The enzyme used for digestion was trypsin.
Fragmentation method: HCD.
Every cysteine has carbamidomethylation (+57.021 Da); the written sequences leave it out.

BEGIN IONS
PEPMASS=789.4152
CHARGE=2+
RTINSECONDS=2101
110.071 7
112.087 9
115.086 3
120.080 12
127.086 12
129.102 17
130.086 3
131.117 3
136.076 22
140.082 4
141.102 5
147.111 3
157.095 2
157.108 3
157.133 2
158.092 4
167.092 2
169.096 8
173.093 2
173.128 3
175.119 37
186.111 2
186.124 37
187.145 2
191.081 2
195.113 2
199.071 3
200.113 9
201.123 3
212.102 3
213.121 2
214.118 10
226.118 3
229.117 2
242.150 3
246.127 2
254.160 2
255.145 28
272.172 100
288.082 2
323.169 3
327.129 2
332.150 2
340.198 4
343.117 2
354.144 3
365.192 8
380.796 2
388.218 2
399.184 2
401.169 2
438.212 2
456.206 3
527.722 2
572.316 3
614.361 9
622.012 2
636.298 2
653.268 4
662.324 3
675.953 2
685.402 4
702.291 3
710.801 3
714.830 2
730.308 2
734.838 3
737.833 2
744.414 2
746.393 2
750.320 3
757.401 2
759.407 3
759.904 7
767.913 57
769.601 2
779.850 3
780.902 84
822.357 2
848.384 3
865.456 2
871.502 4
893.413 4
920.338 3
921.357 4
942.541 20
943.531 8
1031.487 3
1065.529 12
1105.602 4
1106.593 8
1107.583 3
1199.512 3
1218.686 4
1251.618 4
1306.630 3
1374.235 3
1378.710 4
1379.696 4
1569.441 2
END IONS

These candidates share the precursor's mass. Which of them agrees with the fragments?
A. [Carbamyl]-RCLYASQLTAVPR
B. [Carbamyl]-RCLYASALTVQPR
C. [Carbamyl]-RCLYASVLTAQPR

Select C ([Carbamyl]-RCLYASVLTAQPR).

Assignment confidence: 0.99
What each peak is: 112.087 -> immonium R-NH3, 136.076 -> immonium Y, 157.108 -> y(1)-H2O, 158.092 -> y(1)-NH3, 173.093 -> internal TA, 175.119 -> y(1), 200.113 -> b(1), 226.118 -> internal QP, 254.160 -> y(2)-H2O, 255.145 -> y(2)-NH3, 272.172 -> y(2), 332.150 -> a(2), 343.117 -> b(2)-NH3, 438.212 -> b(7)-H2O 2+, 456.206 -> b(3)-NH3, 572.316 -> y(5), 636.298 -> b(4), 685.402 -> y(6), 780.902 -> parent-NH3 2+, 871.502 -> y(8), 942.541 -> y(9), 1105.602 -> y(10), 1218.686 -> y(11), 1378.710 -> y(12)